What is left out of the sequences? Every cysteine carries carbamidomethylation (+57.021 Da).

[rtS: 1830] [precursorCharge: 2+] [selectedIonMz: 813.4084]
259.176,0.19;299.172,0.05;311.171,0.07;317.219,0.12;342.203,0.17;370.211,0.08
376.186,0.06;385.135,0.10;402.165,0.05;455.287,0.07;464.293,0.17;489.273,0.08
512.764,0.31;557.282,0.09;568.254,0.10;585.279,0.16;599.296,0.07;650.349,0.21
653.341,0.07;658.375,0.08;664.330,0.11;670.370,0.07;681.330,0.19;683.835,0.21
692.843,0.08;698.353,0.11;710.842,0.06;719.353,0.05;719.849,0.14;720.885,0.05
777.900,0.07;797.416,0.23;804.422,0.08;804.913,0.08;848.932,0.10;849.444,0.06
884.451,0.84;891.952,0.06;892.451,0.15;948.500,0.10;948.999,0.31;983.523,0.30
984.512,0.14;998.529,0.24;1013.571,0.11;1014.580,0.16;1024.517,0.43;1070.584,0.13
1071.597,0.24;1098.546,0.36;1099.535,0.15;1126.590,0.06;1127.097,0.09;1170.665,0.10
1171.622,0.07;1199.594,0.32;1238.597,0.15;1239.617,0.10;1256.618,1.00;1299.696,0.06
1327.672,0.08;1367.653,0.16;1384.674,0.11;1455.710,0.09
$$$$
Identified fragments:
317.22  y3 +GLK
464.29  y4 +F
650.35  y6 +GE
797.42  y7 +F
884.45  y8 +S
983.52  y9 +V
1098.55  y10 +D
1199.59  y11 +T
1256.62  y12 +G
1384.67  y13 +Q
692.84  y13^2
1455.71  y14 +A
370.21  b4
1238.60  y12-H2O
1367.65  y13-NH3
683.84  y13-H2O^2
719.35  y14-H2O^2
719.85  y14-NH3^2
402.17  internal QGTD
Best hit: GLAQGTDVSFGEFGLK
How sure: 0.99
Next best: n/a
Mods: none
Chemical formula: C73H112N18O24
Calculated monoisotopic mass: 1624.8097 Da
Precursor mass error: -4.6 ppm
Explained intensity: 46%
Measured neutral mass: 1624.802 Da
Order not shown by the fragments: G1-L2, G11-E12, G14-K16

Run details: Proteolytic enzyme: trypsin. Acquisition: HCD on Orbitrap Exploris 480.